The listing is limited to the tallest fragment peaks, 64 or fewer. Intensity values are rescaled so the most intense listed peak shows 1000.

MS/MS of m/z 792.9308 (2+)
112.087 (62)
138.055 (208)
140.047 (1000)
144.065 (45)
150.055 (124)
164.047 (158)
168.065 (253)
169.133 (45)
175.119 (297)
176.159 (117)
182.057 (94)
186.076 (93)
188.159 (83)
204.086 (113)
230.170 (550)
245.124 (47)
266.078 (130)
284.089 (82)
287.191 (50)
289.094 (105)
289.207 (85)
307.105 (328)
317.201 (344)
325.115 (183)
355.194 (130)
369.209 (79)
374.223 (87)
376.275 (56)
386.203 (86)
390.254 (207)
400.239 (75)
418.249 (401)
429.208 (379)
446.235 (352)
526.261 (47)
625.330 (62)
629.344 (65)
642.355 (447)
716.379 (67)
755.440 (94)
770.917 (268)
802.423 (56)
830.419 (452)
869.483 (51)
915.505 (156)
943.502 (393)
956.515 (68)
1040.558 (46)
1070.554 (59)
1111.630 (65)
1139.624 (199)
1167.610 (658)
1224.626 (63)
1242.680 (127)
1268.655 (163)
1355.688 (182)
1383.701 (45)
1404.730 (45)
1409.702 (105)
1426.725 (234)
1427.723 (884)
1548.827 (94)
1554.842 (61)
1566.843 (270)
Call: (+229.16)-STPNSNIPVPSSR, probability 0.99
Modifications: a TMT 6/10/11-plex tag on the N-terminus
Calculated monoisotopic mass: 1583.8470 Da
Error: +0.0 ppm
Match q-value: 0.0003
Organism: Nematostella vectensis
Measured neutral mass: 1583.847 Da
Residues whose order the peaks leave open: P10-S12
Fragment ions:
immonium R-NH3: 112.087
y1: 175.119
tag ion: 230.170
y2-NH3: 245.124
a1: 289.207
b1: 317.201
a2: 390.254
b2-H2O: 400.239
b2: 418.249
y4-NH3: 429.208
y4: 446.235
internal-PNSNI: 526.261
y6-NH3: 625.330
b4: 629.344
y6: 642.355
b5: 716.379
y7: 755.440
a6: 802.423
b6: 830.419
y8: 869.483
a7: 915.505
b7: 943.502
y9: 956.515
b8: 1040.558
y10: 1070.554
a9: 1111.630
b9: 1139.624
y11: 1167.610
y12: 1268.655

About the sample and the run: The sample is from Nematostella vectensis. The sample was digested using trypsin. The instrument was Q Exactive.